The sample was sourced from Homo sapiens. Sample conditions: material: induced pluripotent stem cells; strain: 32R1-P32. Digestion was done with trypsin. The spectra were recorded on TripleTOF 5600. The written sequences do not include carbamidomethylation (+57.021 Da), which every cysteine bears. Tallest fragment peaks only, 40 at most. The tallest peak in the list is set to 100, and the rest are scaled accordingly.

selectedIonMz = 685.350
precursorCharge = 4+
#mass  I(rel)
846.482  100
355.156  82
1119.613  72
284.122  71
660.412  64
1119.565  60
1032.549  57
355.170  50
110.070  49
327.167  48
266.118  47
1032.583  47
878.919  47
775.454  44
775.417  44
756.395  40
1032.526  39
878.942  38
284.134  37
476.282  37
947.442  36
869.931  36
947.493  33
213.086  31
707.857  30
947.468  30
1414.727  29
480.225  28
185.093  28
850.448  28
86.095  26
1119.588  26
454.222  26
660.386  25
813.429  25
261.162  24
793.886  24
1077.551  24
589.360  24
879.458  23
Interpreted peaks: y4 (476.282); y5 (589.360); y6 (660.412); y7 (775.417); y8 (846.482); y9 (1032.549); y10 (1119.588); y13 (1414.727); y13++ (707.857); y15++ (793.886); y17++ (878.942); y18++ (947.468); y20++ (1077.551); y21+++ (756.395); y17-H2O++ (869.931); b2-H2O (213.086); b3-H2O (284.122); b4-H2O (355.156); b5-H2O (454.222); int. IF (261.162); Imm-L/I (86.095); Imm-H (110.070)
Peptide call: ETAAVIFLHGLGDTGHSWADALSTIR (high)
Theoretical neutral mass: 2737.3824 Da | Share of listed intensity explained: 56% | Source protein: Acyl-protein thioesterase 2 (LYPLA2, O95372) | Position in protein: 23-48 | Taxon: Homo sapiens | Order taken from the database: E1-V5, F7-L8, G10-L11, G12-D13, T14-H16, S23-R26